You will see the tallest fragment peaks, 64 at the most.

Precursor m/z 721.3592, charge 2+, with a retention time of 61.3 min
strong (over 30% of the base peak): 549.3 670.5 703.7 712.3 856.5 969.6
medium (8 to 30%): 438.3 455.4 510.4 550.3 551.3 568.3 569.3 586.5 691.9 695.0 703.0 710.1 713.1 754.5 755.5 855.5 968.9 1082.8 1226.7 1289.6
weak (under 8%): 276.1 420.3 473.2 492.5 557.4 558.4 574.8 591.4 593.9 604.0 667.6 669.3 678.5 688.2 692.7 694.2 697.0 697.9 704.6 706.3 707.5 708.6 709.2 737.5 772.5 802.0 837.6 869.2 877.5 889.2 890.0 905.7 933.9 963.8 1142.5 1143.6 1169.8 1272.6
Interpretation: TNGSLLWC(+57.02)EVEK(+6.02) - 99%
Molecular formula: C56[13C]6H98N16O21S
Calculated mass: 1440.7014 Da
Intensity explained: 52%
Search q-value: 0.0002
From protein: Activating signal cointegrator 1 complex subunit 3 (Ascc3, E9PZJ8)
Location: 218-229
Species: Mus musculus
Measured neutral mass: 1440.704 Da
Marked peaks: 856.5 [y6], 712.3 [precursor-H2O 2+], 969.6 [y7], 670.5 [y5], 1226.7 [y10], 568.3 [b6-H2O], 1082.8 [y8], 1289.6 [b11], 586.5 [b6], 755.5 [b7-NH3], 754.5 [b7-H2O], 455.4 [b5-H2O], 510.4 [y4], 473.2 [b5], 1169.8 [y9], 772.5 [b7], 1272.6 [b11-NH3], 492.5 [y4-H2O]

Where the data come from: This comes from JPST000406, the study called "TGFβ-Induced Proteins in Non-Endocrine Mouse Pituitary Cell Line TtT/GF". The sample material stems from Mus musculus. Conditions of this sample: strain: TtT/GF; material: cultured cells; silac mix: vehicle (light) and TGFβ (heavy); fraction: fraction 5. Protein digestion was performed with trypsin. The measurements were made on LTQ Orbitrap. Fragments were measured at unit resolution, so match them within 0.5 m/z.